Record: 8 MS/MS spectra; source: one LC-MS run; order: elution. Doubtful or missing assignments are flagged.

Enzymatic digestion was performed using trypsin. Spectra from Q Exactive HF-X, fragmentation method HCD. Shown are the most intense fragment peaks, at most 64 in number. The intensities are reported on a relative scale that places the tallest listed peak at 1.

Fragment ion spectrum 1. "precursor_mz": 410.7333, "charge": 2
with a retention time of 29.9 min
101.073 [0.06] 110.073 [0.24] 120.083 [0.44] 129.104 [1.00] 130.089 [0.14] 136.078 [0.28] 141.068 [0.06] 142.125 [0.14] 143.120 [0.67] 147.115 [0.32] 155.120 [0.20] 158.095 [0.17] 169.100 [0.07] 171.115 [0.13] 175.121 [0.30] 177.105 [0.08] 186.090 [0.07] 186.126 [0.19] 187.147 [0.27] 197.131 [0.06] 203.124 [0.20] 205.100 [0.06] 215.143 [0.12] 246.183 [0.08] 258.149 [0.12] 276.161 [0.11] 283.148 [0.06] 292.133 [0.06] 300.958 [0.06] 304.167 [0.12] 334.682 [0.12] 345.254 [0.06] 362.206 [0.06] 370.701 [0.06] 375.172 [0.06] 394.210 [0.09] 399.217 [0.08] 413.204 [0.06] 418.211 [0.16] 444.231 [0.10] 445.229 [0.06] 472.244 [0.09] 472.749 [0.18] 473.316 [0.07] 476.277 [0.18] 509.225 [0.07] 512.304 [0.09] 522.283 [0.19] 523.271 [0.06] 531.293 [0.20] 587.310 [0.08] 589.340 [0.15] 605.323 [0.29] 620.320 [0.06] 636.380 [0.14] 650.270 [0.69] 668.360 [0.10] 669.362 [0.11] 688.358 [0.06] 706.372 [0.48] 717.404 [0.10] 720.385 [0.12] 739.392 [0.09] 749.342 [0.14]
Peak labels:
m/z 147.115: y(1) +K
m/z 276.161: y(2) +E
m/z 476.277: y(4) +SL
m/z 605.323: y(5) +E
m/z 706.372: y(6) +T
m/z 215.143: b(2) +LT
m/z 129.104: y(1)-H2O
m/z 130.089: y(1)-NH3
m/z 258.149: y(2)-H2O
m/z 587.310: y(5)-H2O
m/z 688.358: y(6)-H2O
m/z 197.131: b(2)-H2O
m/z 413.204: b(4)-H2O
m/z 187.147: a(2)
Hits:
#1 LTESLEK with an M+1 precursor [very strong, 99%]
Formula: C35H62N8O14
Intensity explained: 31%
Backbone bonds with an ion: 5 of 6

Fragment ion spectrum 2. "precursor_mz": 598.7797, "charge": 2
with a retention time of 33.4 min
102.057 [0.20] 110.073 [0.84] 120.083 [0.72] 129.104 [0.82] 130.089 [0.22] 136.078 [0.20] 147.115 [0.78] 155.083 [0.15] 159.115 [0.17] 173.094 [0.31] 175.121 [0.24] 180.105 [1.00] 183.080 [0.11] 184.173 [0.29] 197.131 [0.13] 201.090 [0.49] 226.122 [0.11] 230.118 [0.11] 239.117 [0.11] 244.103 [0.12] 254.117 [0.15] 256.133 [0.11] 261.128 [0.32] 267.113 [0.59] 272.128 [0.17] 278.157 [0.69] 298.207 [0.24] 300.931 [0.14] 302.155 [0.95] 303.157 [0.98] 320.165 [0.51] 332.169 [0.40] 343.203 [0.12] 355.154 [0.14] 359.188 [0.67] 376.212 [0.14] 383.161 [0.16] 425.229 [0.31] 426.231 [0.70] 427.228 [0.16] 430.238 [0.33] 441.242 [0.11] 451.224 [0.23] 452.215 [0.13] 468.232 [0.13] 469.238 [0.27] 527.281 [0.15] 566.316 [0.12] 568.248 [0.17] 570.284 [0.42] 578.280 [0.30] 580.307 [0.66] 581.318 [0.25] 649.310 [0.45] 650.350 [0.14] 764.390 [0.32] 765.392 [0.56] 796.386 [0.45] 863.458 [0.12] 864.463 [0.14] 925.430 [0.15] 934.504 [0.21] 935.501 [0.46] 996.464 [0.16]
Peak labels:
m/z 175.121: y(1) +R
m/z 578.280: y(4) +SNW[Oxidation]
m/z 649.310: y(5) +A
m/z 796.386: y(6) +F
m/z 925.430: y(7) +E
m/z 996.464: y(8) +A
m/z 201.090: b(2) +EA
m/z 272.128: b(3) +A
m/z 359.188: y(2)-H2O
m/z 183.080: b(2)-H2O
m/z 254.117: b(3)-H2O
m/z 383.161: b(4)-H2O
m/z 102.057: a(1)
m/z 173.094: a(2)
m/z 120.083: imm. F
Hits:
#1 EAAEFASNW[Oxidation]R [moderate, 70%]

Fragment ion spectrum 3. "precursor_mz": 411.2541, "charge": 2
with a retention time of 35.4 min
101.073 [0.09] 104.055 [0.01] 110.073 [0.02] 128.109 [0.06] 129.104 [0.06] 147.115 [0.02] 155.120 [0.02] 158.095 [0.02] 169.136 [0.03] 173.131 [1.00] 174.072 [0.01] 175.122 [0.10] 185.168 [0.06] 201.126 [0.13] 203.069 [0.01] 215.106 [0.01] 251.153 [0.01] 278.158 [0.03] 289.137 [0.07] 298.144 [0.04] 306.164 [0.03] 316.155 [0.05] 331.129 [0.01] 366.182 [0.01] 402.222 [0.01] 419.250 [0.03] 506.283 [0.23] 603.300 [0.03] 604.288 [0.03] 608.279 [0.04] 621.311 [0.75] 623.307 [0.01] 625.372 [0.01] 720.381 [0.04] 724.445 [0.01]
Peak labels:
m/z 147.115: y(1) +K
m/z 625.372: y(5)
m/z 724.445: y(6) +V
m/z 169.136: a(2)
m/z 110.073: imm. H
Hits:
#1 PVDLHLK [weak, 55%]

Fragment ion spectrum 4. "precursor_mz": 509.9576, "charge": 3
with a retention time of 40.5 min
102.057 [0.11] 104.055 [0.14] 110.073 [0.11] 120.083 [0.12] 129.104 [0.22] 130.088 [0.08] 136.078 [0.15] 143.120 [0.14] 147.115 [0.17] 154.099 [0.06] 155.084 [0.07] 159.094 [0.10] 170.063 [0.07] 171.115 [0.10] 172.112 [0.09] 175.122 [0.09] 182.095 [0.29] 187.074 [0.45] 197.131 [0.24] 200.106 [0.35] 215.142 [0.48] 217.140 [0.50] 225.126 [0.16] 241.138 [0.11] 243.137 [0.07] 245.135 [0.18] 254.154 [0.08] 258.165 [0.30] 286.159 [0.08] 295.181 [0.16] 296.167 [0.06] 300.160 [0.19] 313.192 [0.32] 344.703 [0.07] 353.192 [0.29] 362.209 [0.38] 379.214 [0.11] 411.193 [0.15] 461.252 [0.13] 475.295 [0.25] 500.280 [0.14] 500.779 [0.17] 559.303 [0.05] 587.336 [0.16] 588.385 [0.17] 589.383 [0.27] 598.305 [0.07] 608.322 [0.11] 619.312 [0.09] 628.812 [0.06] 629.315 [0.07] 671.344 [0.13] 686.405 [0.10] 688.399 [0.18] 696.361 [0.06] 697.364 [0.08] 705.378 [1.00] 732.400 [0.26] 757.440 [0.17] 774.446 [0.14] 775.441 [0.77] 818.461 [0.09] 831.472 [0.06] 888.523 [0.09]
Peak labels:
m/z 175.122: y(1) +R
m/z 587.336: y(5)
m/z 686.405: y(6) +V
m/z 757.440: y(7) +A
m/z 671.344: b(6)
m/z 102.057: imm. E
Hits:
#1 NKEDLAVAVNQGLR with an M+1 precursor [moderate, 65%]

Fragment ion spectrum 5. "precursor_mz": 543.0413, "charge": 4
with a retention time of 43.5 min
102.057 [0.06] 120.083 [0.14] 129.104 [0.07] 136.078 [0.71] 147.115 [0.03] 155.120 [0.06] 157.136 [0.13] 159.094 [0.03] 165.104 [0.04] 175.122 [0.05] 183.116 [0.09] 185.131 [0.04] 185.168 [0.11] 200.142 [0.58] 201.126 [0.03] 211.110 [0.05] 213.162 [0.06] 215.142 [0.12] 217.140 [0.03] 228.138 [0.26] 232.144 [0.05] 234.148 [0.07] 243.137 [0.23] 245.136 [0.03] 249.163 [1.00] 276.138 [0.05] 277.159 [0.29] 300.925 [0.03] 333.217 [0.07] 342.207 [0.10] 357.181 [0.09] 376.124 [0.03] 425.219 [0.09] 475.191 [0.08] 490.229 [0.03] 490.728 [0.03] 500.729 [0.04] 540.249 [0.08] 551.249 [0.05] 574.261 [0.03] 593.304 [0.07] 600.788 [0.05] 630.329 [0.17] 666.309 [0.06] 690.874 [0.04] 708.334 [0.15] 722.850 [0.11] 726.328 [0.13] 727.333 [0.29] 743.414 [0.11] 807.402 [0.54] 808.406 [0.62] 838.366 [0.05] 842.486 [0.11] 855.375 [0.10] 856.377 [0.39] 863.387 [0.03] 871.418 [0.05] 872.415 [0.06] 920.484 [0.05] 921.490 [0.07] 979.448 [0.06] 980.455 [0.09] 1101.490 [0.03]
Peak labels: no assignments
Hits: unassigned

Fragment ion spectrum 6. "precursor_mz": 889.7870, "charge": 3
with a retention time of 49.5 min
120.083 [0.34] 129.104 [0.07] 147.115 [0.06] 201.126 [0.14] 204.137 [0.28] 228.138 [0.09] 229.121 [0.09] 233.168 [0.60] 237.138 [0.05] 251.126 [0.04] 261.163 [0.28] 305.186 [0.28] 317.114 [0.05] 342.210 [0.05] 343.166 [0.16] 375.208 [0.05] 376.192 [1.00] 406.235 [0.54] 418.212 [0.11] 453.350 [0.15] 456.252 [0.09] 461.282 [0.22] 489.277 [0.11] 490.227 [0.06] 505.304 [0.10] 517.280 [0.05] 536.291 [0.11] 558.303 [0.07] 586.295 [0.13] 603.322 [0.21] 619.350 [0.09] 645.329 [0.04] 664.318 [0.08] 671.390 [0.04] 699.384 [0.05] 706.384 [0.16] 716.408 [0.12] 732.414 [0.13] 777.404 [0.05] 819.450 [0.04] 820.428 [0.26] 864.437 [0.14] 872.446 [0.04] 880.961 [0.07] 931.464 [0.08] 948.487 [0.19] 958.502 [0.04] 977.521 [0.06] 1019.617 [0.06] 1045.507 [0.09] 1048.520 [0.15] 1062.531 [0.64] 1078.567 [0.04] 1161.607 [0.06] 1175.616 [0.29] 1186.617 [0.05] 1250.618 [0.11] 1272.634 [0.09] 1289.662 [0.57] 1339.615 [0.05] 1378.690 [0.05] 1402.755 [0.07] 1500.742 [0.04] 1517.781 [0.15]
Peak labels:
m/z 418.212: y(4)
m/z 517.280: y(5) +V
m/z 664.318: y(6) +M[Oxidation]
m/z 777.404: y(7) +I
m/z 864.437: y(8) +S
m/z 977.521: y(9) +L
m/z 1078.567: y(10) +T
m/z 1250.618: y(12) +N[Deamidated]G
m/z 1378.690: y(13) +Q
m/z 237.138: b(2) +HV
m/z 536.291: b(5) +LDA
m/z 732.414: b(7) +PV
m/z 819.450: b(8) +S
m/z 1048.520: b(11) +GGD
m/z 1161.607: b(12) +I
m/z 1289.662: b(14) +GA
m/z 1186.617: y(12)-CH4SO
m/z 317.114: internal SGGD
m/z 343.166: internal GGDI
Hits:
#1 HVLDAPVSGGDIGAQN[Deamidated]GTLSIM[Oxidation]VGGER [strong, 90%]
Formula: C111H183N33O41S
Precursor error: +15.8 ppm
Intensity explained: 21%
Backbone bonds with an ion: 15 of 26

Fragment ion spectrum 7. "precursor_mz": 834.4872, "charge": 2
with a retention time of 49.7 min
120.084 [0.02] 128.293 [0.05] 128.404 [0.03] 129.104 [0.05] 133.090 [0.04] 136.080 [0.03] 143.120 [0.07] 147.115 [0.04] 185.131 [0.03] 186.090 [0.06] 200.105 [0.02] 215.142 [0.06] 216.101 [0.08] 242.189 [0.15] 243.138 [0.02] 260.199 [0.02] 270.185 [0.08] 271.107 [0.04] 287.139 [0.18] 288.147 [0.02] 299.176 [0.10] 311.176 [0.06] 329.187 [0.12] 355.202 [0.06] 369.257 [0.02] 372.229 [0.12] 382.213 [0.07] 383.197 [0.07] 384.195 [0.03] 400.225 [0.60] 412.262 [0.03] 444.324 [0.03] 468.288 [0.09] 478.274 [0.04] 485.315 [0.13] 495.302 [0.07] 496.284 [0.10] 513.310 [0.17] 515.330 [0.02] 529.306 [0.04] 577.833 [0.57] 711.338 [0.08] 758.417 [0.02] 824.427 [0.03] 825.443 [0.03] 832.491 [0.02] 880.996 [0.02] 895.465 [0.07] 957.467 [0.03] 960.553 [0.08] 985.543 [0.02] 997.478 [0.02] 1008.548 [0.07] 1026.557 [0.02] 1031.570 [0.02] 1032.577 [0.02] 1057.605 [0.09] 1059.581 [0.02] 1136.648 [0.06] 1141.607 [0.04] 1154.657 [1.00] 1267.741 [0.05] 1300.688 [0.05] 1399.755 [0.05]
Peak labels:
m/z 147.115: y(1) +K
m/z 260.199: y(2) +L
m/z 444.324: y(4) +LA
m/z 832.491: y(8)
m/z 960.553: y(10) +GA
m/z 1057.605: y(11) +P
m/z 529.306: y(11)^2
m/z 1154.657: y(12) +P
m/z 577.833: y(12)^2
m/z 1267.741: y(13) +L
m/z 215.142: b(2) +LT
m/z 329.187: b(3) +N
m/z 400.225: b(4) +A
m/z 513.310: b(5) +L
m/z 129.104: y(1)-H2O
m/z 242.189: y(2)-H2O
m/z 1136.648: y(12)-H2O
m/z 311.176: b(3)-H2O
m/z 382.213: b(4)-H2O
m/z 383.197: b(4)-NH3
m/z 495.302: b(5)-H2O
m/z 496.284: b(5)-NH3
m/z 372.229: a(4)
m/z 485.315: a(5)
m/z 185.131: internal AL
m/z 186.090: internal NA
m/z 216.101: internal TN
m/z 287.139: internal TNA
m/z 299.176: internal NAL
Hits:
#1 LTNALPPGATATDLALK with an M+1 precursor [very strong, 99%]
Formula: C74H127N19O24
Intensity explained: 76%
Backbone bonds with an ion: 10 of 16

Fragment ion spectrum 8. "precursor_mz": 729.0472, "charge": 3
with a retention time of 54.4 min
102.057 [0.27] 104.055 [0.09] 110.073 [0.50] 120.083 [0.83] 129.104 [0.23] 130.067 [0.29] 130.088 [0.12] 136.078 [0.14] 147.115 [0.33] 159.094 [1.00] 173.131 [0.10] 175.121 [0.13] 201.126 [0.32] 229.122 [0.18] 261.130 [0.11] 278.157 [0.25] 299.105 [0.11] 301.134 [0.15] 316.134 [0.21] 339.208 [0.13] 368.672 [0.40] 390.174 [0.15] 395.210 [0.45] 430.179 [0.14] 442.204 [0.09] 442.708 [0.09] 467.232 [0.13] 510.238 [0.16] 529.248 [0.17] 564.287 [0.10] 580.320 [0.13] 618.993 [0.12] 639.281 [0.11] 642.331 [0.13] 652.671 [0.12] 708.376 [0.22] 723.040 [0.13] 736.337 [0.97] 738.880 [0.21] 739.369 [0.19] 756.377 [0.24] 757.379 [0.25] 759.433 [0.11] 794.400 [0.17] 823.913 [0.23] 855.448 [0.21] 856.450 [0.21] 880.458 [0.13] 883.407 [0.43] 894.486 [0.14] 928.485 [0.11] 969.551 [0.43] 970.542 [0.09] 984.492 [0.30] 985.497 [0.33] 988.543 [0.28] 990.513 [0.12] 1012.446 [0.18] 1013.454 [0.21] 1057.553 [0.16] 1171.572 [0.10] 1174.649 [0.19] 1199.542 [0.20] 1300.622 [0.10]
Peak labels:
m/z 147.115: y(1) +K
m/z 278.157: y(2) +M
m/z 894.486: y(7)
m/z 1057.553: y(8) +Y
m/z 738.880: y(12)^2
m/z 618.993: y(15)^3 +HLQ
m/z 652.671: y(16)^3 +T
m/z 229.122: b(2) +DL
m/z 467.232: b(4) +TH
m/z 580.320: b(5) +L
m/z 708.376: b(6) +Q
m/z 990.513: b(9) +PAN
m/z 564.287: b(10)^2 +H
m/z 823.913: b(14)^2
m/z 880.458: b(15)^2 +L
m/z 129.104: y(1)-H2O
m/z 130.088: y(1)-NH3
m/z 261.130: y(2)-NH3
m/z 794.400: y(13)-NH3^2
m/z 201.126: a(2)
m/z 723.040: p-NH3^3
m/z 339.208: internal LQP
m/z 430.179: internal HYE
m/z 102.057: imm. E
m/z 104.055: imm. M
m/z 110.073: imm. H
m/z 120.083: imm. F
m/z 136.078: imm. Y
Hits:
#1 DLTHLQPANHYELNLFMK with an M+1 precursor [very strong, 99%]
Formula: C99H150N26O28S
Intensity explained: 39%
Backbone bonds with an ion: 12 of 17